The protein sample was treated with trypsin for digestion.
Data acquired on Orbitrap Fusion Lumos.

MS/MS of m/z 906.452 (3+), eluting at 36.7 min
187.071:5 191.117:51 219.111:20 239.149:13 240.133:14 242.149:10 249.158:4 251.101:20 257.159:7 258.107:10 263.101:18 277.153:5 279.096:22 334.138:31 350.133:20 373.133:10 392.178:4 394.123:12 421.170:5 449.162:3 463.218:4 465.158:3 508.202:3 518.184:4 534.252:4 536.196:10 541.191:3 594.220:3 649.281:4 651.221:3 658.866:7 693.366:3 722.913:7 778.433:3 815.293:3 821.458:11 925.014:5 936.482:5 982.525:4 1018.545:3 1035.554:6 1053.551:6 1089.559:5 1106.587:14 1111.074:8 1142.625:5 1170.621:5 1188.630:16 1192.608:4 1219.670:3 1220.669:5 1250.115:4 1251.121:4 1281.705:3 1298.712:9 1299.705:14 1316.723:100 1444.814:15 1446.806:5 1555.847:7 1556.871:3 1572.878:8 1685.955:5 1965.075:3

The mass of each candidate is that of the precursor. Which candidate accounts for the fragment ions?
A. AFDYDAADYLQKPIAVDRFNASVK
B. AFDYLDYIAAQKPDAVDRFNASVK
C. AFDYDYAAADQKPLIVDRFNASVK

A fits best. b and y ion matches: 18 for A, 9 for B and 9 for C.

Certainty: very high
Annotation: internal-DA at 187.071, a2 at 191.117, b2 at 219.111, internal-LQ at 242.149, internal-YL-CO at 249.158, internal-DY-CO at 251.101, internal-QK at 257.159, internal-DAA at 258.107, internal-FD at 263.101, internal-YL at 277.153, internal-DY at 279.096, b3 at 334.138, internal-YDA at 350.133, internal-DAAD at 373.133, internal-DYL at 392.178, internal-DYD at 394.123, internal-YDAA at 421.170, internal-ADYL at 463.218, internal-DYDA at 465.158, internal-FDYD at 541.191, b5-H2O at 594.220, y12^2 at 658.866, y13^2 at 722.913, y14-NH3^2 at 778.433, y7 at 821.458, y16^2 at 925.014, y8 at 936.482, y17^2 at 982.525, y9 at 1035.554, y10-NH3 at 1089.559, y10 at 1106.587, y20^2 at 1111.074, y21^2 at 1192.608, y11 at 1219.670, y11 13C at 1220.669, y22^2 at 1250.115, y12-H2O at 1298.712, y12-NH3 at 1299.705, y12 at 1316.723, y13 at 1444.814, y14-NH3 at 1555.847, y14 at 1572.878, y15 at 1685.955